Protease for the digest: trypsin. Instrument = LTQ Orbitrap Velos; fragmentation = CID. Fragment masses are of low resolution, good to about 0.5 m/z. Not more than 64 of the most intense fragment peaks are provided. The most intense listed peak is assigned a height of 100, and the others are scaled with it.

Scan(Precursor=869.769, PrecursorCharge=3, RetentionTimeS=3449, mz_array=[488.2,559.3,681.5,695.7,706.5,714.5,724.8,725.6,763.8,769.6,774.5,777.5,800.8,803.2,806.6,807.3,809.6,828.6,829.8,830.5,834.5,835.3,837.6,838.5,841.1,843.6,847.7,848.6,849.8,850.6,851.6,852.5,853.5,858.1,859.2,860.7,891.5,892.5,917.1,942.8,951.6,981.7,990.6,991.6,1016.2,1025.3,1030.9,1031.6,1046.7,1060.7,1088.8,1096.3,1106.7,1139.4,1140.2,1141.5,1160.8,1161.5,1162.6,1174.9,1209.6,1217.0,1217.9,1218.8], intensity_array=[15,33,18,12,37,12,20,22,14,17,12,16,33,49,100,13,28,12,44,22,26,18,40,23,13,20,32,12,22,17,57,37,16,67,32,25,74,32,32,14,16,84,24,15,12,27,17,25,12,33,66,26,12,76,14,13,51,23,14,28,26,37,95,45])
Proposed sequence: ATSATDVEVEGVSKQDVGQFAAEIR (prob. 99%)
PTMs: none | Molecular formula: C110H179N31O42 | Calculated mass: 2606.2824 Da | Share of listed intensity explained: 45% | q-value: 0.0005 | Residues whose order the peaks leave open: A1-S3, D6-V7, V9-E10, V12-S13, K14-D16
Ion assignments: 488.2 is y4, 559.3 is y5, 706.5 is y6, 834.5 is y7, 891.5 is y8, 990.6 is y9, 681.5 is y12++, 774.5 is y14++, 803.2 is y15++, 917.1 is y17++, 981.7 is y18++, 1088.8 is y20++, 1139.4 is y21++, 1174.9 is y22++, 809.6 is b16++, 951.6 is b19++, 1025.3 is b20++, 1096.3 is b22++, 1160.8 is b23++, 1217.0 is b24++, 1016.2 is b20-H2O++, 1060.7 is b21++ or b11, 835.3 is y7 isotope, 892.5 is y8 isotope, 991.6 is y9 isotope